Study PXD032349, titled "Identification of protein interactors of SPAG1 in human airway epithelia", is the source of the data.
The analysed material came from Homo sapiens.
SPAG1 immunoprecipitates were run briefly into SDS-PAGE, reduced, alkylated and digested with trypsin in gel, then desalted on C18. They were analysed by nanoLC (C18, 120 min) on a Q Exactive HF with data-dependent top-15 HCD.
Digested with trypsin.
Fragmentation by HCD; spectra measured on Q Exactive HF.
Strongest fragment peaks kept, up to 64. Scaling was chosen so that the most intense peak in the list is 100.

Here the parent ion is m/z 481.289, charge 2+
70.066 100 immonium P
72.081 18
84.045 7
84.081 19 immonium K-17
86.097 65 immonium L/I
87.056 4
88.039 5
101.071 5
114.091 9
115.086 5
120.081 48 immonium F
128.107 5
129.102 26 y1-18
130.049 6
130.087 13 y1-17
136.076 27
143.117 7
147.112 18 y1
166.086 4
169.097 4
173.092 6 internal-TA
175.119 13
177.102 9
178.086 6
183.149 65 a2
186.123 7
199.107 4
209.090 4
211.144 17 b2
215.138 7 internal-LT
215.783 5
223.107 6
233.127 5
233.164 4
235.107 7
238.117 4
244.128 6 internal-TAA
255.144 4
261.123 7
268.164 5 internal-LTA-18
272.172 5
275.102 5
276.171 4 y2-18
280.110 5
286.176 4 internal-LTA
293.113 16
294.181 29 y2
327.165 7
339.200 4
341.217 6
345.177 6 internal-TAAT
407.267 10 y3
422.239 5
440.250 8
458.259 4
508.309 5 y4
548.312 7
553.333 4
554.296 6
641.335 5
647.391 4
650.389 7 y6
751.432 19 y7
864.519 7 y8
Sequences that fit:
- PLTAATLFK (99%)
PTMs: none
Calculated mass: 960.5644 Da
Intensity explained: 63%
Bond coverage: 7 of 8
Protein: Unconventional myosin-Id (MYO1D, O94832)
Location: 561-569
Protein's organism: Homo sapiens